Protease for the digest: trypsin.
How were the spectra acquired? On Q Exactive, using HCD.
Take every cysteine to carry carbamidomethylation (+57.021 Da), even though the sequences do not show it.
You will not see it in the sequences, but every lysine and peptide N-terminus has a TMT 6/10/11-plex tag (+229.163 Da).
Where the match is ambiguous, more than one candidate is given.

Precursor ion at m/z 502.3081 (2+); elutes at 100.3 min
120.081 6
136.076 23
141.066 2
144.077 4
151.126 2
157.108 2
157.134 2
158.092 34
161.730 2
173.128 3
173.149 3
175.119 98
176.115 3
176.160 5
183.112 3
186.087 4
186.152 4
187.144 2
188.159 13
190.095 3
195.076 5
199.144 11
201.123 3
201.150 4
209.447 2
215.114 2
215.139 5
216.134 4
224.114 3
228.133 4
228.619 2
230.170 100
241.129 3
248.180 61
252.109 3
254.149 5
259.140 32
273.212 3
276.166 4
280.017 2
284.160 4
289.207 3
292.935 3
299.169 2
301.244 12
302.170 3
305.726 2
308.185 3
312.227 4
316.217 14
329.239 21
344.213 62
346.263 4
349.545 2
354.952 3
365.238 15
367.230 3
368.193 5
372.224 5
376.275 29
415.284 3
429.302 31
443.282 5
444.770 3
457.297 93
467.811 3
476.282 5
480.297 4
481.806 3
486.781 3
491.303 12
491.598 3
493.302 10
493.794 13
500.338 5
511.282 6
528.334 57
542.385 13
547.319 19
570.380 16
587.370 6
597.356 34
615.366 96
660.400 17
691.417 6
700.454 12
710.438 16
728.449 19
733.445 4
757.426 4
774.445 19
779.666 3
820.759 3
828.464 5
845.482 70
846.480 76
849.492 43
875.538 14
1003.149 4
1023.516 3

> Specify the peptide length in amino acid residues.
Peptide length = 7 residues.

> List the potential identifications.
NLASITR
Probability correct: 0.98
Other candidates: none

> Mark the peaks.
157.11  y1-H2O
158.09  y1-NH3
173.13  int(SI-CO)
175.12  y1
183.11  int(SI-H2O)
187.14  int(IT-CO)
201.12  int(SI)
215.14  int(IT)
230.17  cleaved tag
259.14  y2-NH3
276.17  y2
284.16  int(SIT-H2O)
302.17  int(SIT)
316.22  a1
344.21  b1
372.22  y3-NH3
429.30  a2
457.30  b2
476.28  y4
493.30  parent-H2O^2+
493.79  parent-NH3^2+
500.34  a3
528.33  b3
547.32  y5
587.37  a4
597.36  b4-H2O
615.37  b4
660.40  y6
700.45  a5
710.44  b5-H2O
728.45  b5

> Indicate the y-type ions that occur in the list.
y1, y2, y4, y5 and y6.